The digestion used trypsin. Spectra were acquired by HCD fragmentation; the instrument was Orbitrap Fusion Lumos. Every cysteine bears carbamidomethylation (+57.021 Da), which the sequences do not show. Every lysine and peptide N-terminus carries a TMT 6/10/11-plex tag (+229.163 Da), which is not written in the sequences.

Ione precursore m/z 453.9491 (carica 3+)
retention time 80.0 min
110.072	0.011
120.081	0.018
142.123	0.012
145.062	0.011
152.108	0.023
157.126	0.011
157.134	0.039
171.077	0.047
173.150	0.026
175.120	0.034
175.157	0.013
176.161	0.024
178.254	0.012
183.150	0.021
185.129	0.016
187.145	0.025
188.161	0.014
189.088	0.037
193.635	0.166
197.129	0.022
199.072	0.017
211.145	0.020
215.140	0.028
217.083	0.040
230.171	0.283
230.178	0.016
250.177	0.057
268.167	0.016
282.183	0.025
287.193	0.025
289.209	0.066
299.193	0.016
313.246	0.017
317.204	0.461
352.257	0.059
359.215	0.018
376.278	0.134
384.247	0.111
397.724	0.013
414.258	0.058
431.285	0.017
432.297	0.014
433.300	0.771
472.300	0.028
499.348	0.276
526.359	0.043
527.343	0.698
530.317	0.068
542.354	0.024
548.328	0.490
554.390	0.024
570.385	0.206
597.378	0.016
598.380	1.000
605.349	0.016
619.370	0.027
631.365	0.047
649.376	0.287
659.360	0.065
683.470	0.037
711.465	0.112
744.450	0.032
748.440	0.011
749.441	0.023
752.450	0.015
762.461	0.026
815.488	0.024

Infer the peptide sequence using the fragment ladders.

Precursor: m/z 453.9491; charge: 3+; neutral mass: 1358.825 Da.

y series (read from the C-terminus; start 19.018, water plus a proton):
y1 376.278: +357.260 = K(+229.16)
y2 433.300: +57.022 = G
y3 548.328: +115.028 = D
y4 649.376: +101.048 = T
y5 762.461: +113.085 = L/I
MH+ - last y ion: 597.37 = a gap, not read here

Beginning at a proton (1.007), read the b ions from the N-terminus:
b1 317.204: +316.197 = S with the terminal +229.16
b2 414.258: +97.054 = P
b3 527.343: +113.085 = L/I
b4 598.380: +71.037 = A
b5 711.465: +113.085 = L/I

This spectrum was matched to SPIALTDGK, which has a computed mass of 1358.818 Da. These steps cannot tell L from I.

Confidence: 0.99
Annotation: y1 = 376.278, y2 = 433.300, y3 = 548.328, y4 = 649.376, y5 = 762.461, b1 = 317.204, b2 = 414.258, b3 = 527.343, b4 = 598.380, b5 = 711.465, y3-H2O = 530.317, y4-H2O = 631.365, y5-H2O = 744.450, y6-H2O = 815.488, a1 = 289.209, a3 = 499.348, a4 = 570.385, a5 = 683.470, internal-IA-CO = 157.134, internal-PI-CO = 183.150, internal-IA = 185.129, internal-LT-CO = 187.145, internal-TD-CO = 189.088, internal-LT-H2O = 197.129, internal-TD-H2O = 199.072, internal-PI = 211.145, internal-LT = 215.140, internal-TD = 217.083, internal-PIA = 282.183, whole tag = 230.171